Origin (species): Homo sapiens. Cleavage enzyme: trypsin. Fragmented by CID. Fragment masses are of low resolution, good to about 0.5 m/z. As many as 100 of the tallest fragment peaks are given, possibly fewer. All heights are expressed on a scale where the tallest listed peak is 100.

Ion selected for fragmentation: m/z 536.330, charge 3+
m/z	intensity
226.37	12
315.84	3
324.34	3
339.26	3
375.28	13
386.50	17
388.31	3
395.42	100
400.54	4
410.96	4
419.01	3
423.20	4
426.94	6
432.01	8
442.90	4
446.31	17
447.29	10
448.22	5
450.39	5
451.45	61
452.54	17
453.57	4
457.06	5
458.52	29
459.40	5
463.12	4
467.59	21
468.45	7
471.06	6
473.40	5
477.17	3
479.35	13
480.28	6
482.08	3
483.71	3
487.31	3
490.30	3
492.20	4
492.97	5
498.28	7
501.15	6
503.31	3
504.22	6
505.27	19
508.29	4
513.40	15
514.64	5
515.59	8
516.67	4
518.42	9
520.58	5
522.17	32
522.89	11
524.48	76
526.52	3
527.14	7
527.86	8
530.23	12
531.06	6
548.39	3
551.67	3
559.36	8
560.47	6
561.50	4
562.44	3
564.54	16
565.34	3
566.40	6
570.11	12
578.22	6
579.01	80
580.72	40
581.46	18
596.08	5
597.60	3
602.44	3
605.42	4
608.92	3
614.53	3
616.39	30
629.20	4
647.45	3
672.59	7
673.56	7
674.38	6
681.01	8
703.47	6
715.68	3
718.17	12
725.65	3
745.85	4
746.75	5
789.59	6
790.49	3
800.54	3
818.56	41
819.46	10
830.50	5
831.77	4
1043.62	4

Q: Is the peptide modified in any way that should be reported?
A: Yes, a TMTpro tag on the N-terminus and a TMTpro tag on K9.

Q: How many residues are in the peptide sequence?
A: Peptide length = 9 residues.

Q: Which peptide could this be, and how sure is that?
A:
* [+304.2071]-SLPTDPQLK[+304.2071], 0.98

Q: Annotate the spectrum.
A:
395.42,y4++
579.01,b8++
451.45,y1
818.56,b5
522.17,b7++
458.52,b6++
505.27,b2
452.54,y1 13C
564.54,y2
513.40,b7-H2O++
226.37,y1++
570.11,b8-H2O++
819.46,b5 13C
789.59,y4
703.47,b4
1043.62,b7
602.44,b3
790.49,y4 13C
565.34,y2 13C

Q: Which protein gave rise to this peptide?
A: GRAM domain-containing protein 4 (GRAMD4, Q6IC98), residues 395 to 403.